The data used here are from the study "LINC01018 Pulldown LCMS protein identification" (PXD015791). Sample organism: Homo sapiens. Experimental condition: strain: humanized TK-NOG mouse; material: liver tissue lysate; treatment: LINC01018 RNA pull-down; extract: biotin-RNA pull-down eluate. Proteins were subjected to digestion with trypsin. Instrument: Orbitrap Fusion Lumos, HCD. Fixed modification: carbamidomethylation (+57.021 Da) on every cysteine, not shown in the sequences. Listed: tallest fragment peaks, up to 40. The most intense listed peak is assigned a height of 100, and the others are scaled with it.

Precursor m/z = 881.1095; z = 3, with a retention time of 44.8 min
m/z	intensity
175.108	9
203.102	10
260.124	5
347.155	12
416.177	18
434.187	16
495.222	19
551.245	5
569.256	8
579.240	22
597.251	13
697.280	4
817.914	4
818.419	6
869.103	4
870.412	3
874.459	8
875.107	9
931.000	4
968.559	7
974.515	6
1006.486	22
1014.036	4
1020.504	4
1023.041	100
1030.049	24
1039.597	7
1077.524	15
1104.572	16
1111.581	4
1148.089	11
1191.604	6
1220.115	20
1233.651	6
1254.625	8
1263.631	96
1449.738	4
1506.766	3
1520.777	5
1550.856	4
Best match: not identified